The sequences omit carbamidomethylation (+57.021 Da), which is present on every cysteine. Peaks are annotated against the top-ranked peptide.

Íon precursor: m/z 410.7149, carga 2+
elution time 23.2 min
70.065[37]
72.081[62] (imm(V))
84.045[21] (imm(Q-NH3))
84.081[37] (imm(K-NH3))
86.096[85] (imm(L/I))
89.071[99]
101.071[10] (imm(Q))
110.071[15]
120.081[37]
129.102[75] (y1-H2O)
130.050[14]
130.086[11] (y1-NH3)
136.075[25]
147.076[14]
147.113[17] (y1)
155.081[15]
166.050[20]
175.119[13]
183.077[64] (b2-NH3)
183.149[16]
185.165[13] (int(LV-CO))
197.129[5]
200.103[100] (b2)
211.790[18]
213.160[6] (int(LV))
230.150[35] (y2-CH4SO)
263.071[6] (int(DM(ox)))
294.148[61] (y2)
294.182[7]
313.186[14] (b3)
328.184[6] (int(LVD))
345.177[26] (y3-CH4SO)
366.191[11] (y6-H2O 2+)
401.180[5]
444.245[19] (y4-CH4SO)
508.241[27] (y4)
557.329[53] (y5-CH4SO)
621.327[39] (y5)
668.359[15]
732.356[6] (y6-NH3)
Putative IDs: {"AQLVDM(ox)K": 0.99}
Mods: oxidation on M6; Molecular formula: C34H61N9O12S; Precursor error: -1.0 ppm; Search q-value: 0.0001; Organism: Homo sapiens

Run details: Sample species: Homo sapiens. Sample conditions: material: aortic valve leaflet; extract: 4 M guanidine hydrochloride extract (core matrisome), deglycosylated. Protein cleavage by trypsin. Data were collected with HCD fragmentation on Q Exactive HF.